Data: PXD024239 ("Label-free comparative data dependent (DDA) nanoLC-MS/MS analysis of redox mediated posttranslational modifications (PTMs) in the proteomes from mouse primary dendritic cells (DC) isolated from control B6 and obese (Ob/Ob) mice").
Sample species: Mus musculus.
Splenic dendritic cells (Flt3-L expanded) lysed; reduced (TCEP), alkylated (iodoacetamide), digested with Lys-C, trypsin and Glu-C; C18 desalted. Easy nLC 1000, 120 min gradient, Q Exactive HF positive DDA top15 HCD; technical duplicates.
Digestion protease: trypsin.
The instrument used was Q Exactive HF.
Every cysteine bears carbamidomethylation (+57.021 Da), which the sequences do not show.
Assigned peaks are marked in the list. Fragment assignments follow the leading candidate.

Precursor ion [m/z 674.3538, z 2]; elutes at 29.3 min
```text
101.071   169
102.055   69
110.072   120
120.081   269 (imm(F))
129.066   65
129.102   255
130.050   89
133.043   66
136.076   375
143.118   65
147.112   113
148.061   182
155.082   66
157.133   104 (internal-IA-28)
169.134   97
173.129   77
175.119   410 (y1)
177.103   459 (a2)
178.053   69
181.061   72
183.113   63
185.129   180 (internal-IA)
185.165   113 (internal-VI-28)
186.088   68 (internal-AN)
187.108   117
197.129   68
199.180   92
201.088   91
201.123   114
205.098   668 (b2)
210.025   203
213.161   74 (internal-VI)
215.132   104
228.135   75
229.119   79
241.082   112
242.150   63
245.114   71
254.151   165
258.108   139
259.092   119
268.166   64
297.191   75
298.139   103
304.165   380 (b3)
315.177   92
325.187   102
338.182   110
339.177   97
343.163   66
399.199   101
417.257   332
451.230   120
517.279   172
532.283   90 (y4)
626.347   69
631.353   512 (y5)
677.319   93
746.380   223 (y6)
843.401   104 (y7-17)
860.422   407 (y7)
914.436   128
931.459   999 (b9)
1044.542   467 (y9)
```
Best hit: GFVIANDVDNKR [0.99]
PTMs: none; Molecular formula: C58H94N18O19; Calculated mass: 1346.6943 Da; Precursor error: -0.9 ppm; Intensity explained: 51%; Bond coverage: 8 of 11; From protein: RNA cytosine C(5)-methyltransferase NSUN2 (Nsun2, Q1HFZ0); Location: 209-220; Observed mass: 1346.693 Da; Cleavage: one end was not made by the enzyme; Order taken from the database: G1-F2, I4-A5, N10-K11